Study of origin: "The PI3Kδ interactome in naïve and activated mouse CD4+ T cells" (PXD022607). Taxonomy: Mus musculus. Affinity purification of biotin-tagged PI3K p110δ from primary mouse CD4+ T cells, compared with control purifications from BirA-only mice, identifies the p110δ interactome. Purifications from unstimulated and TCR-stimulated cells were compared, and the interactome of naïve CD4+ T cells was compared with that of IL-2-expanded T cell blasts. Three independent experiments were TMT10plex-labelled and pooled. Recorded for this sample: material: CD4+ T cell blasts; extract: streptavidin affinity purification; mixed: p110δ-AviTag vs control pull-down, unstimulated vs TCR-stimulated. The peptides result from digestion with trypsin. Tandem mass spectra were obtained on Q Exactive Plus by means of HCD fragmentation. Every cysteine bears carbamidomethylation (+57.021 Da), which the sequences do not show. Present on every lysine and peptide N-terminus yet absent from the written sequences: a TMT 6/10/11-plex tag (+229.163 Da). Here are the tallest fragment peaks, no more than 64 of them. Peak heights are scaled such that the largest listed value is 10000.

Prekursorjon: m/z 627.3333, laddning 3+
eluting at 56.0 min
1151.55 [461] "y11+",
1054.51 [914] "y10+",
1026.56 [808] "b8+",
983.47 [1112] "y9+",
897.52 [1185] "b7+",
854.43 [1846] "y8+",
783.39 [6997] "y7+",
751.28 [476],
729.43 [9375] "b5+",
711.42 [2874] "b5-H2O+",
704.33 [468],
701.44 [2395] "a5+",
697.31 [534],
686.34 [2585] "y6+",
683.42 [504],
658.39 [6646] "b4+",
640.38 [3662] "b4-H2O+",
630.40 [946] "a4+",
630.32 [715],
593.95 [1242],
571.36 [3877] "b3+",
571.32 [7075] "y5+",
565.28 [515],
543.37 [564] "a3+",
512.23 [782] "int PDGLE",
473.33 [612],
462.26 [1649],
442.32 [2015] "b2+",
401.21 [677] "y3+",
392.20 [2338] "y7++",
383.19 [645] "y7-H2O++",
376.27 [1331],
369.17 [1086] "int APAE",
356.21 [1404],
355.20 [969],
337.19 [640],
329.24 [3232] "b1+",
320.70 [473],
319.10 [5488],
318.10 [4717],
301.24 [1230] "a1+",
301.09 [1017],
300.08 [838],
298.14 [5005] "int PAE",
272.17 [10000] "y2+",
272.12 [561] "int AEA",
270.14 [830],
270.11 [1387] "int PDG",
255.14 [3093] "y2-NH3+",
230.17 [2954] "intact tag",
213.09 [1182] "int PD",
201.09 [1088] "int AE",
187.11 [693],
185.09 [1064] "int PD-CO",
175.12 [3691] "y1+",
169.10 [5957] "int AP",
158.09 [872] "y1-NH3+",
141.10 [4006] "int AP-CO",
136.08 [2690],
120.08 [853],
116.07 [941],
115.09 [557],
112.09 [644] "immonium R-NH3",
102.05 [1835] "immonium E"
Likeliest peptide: VLESAPAEAPDGLEPR (confidence 0.99)
PTMs: only the fixed ones | Formula: C79[13C]4H135N20[15N]O28 | Mass error: -5.8 ppm | Matched intensity: 78% | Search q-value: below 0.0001 | From protein: Rap guanine nucleotide exchange factor (GEF) 6 (Rapgef6, Q5NCJ1) | Position in protein: 1466-1481 | Precursor neutral mass: 1878.978 Da | Order taken from the database: G12-L13